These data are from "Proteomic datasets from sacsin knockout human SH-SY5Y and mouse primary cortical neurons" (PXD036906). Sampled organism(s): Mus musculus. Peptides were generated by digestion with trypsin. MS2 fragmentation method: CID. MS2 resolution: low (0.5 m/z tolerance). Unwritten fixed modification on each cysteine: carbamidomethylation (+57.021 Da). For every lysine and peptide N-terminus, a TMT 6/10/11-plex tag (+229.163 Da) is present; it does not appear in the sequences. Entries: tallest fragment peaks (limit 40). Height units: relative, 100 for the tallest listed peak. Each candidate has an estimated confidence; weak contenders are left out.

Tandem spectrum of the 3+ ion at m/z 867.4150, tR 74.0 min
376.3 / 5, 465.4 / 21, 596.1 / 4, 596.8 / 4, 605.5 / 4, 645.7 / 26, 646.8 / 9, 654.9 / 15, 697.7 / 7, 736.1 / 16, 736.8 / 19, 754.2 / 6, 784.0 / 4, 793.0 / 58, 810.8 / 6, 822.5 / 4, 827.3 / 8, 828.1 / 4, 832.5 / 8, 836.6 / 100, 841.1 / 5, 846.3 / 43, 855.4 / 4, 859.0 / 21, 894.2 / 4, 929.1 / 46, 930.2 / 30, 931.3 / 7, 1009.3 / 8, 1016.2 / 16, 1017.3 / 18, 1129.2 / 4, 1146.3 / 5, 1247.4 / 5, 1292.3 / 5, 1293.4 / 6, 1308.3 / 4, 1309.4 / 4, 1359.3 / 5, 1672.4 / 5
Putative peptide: QADSCPYGTVYLSPPADTSWR
Posterior probability: 90%
Other contenders: none in contention
Intensity explained: 65% | Protein match: CREB-regulated transcription coactivator 1 (Crtc1, Q68ED7) | Location: 127-147 | Species: Mus musculus | Measured neutral mass: 2599.223 Da | Order not fixed by the main ion series: Q1-V10, P15-R21
Ion assignments: 465.4 y8^2+; 645.7 b10-H2O^2+; 654.9 b10^2+; 736.1 b11^2+; 793.0 b12^2+; 827.3 b13-H2O^2+; 832.5 y7; 836.6 b13^2+; 929.1 y8; 930.2 y8 isotope; 1016.2 y9; 1017.3 b17-H2O^2+; 1129.2 y10; 1292.3 y11; 1308.3 b10